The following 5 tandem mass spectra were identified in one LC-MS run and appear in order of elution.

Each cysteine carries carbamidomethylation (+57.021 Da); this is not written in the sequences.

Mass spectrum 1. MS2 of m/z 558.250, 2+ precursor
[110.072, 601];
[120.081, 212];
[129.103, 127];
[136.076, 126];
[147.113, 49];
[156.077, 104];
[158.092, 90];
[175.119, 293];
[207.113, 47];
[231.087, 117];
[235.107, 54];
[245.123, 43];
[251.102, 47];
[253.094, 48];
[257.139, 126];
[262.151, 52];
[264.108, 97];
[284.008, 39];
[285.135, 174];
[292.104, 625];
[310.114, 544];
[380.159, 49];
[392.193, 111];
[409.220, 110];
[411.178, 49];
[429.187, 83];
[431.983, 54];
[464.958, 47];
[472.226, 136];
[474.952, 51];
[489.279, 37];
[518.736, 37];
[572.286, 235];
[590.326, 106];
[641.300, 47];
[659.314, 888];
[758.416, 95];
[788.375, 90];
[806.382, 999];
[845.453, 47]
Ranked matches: {"GDHFSYFSR": "99%"}
Cleavages seen: 7 of 8
Assigned peaks:
- 175.119: y1
- 262.151: y2
- 409.220: y3
- 572.286: y4
- 659.314: y5
- 806.382: y6
- 472.226: y7++
- 310.114: b3
- 158.092: y1-NH3
- 245.123: y2-NH3
- 392.193: y3-NH3
- 641.300: y5-H2O
- 788.375: y6-H2O
- 292.104: b3-H2O
- 207.113: int. FS-CO
- 235.107: int. FS
- 251.102: int. SY
- 253.094: int. DH
- 257.139: int. HF-CO
- 285.135: int. HF
- 110.072: Imm-H
- 120.081: Imm-F
- 136.076: Imm-Y

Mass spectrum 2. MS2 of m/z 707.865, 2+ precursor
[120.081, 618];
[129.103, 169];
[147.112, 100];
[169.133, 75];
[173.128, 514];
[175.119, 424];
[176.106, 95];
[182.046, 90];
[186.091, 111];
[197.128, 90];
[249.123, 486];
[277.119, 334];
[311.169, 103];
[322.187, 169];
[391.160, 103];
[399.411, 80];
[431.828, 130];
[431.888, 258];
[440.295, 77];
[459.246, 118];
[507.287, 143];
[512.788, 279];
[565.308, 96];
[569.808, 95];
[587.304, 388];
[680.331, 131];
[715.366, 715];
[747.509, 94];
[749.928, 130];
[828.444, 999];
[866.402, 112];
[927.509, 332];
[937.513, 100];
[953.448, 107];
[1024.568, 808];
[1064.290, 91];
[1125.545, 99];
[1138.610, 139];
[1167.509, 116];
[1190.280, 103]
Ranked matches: {"FENPVLQQHFR": "99%"}
Cleavages seen: 9 of 10
Assigned peaks:
- 175.119: y1
- 322.187: y2
- 459.246: y3
- 587.304: y4
- 715.366: y5
- 828.444: y6
- 927.509: y7
- 1024.568: y8
- 512.788: y8++
- 1138.610: y9
- 569.808: y9++
- 277.119: b2
- 391.160: b3
- 249.123: a2
- 169.133: int. PV-CO
- 197.128: int. PV
- 311.169: int. NPV
- 120.081: Imm-F

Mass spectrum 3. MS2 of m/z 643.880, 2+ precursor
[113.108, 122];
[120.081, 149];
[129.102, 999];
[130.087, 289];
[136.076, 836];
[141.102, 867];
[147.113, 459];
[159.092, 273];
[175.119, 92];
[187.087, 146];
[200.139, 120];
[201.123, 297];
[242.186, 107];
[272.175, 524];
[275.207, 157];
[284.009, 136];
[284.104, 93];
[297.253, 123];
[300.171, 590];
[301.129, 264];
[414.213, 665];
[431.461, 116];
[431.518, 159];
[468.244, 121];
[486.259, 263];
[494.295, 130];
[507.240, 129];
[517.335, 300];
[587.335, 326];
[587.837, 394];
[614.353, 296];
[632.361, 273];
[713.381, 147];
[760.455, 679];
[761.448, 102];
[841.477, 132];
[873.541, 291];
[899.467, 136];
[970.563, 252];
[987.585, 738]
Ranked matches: {"IWNIKDELKK": "99%"}
Cleavages seen: 9 of 9
Assigned peaks:
- 147.113: y1
- 275.207: y2
- 517.335: y4
- 632.361: y5
- 760.455: y6
- 873.541: y7
- 987.585: y8
- 494.295: y8++
- 587.335: y9++
- 300.171: b2
- 414.213: b3
- 899.467: b7
- 129.102: y1-H2O
- 130.087: y1-NH3
- 614.353: y5-H2O
- 970.563: y8-NH3
- 272.175: a2
- 242.186: int. IK
- 301.129: int. WN
- 486.259: int. IKDE
- 159.092: Imm-W
- 587.837: y9++ isotope

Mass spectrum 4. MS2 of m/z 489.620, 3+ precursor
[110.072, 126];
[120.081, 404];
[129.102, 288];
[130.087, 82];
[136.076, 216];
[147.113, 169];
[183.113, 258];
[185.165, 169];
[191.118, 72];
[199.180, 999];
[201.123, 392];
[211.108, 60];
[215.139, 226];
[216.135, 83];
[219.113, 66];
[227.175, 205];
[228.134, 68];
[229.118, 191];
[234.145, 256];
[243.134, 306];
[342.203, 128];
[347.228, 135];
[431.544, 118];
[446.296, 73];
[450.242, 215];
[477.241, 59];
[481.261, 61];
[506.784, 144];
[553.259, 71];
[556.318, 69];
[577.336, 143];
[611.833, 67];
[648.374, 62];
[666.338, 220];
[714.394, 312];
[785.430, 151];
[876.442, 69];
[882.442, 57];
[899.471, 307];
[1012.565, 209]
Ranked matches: {"ILEVINAHMVLSK": "99%"}
Cleavages seen: 11 of 12
Assigned peaks:
- 147.113: y1
- 234.145: y2
- 347.228: y3
- 446.296: y4
- 577.336: y5
- 714.394: y6
- 785.430: y7
- 899.471: y8
- 450.242: y8++
- 1012.565: y9
- 506.784: y9++
- 556.318: y10++
- 227.175: b2
- 129.102: y1-H2O
- 130.087: y1-NH3
- 216.135: y2-H2O
- 215.139: y4-NH3++
- 882.442: y8-NH3
- 611.833: y11-H2O++
- 199.180: a2
- 183.113: int. LS-H2O
- 201.123: int. LS
- 211.108: int. EV-H2O
- 228.134: int. IN
- 229.118: int. EV
- 243.134: int. LE
- 342.203: int. LEV
- 481.261: int. HMVL
- 110.072: Imm-H

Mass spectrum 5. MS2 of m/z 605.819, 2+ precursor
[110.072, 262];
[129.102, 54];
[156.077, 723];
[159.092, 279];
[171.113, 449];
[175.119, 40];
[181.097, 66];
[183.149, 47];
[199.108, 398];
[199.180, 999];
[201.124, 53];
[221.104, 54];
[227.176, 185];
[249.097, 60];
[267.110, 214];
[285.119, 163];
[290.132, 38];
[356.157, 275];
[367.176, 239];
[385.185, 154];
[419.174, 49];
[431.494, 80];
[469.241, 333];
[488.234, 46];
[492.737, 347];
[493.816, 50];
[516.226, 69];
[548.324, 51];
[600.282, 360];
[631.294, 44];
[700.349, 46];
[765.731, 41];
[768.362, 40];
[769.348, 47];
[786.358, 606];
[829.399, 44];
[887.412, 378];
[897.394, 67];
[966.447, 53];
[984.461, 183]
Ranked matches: {"ILPTWMLAEH": "99%"}
Cleavages seen: 8 of 9
Assigned peaks:
- 156.077: y1
- 285.119: y2
- 356.157: y3
- 469.241: y4
- 600.282: y5
- 786.358: y6
- 887.412: y7
- 984.461: y8
- 492.737: y8++
- 227.176: b2
- 267.110: y2-H2O
- 966.447: y8-H2O
- 199.180: a2
- 171.113: int. PT-CO
- 181.097: int. PT-H2O
- 199.108: int. PT
- 367.176: int. PTW-H2O
- 385.185: int. PTW
- 419.174: int. TWM
- 516.226: int. PTWM
- 700.349: int. PTWMLA
- 110.072: Imm-H
- 159.092: Imm-W

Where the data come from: Species: Homo sapiens. Peptides were fragmented with HCD.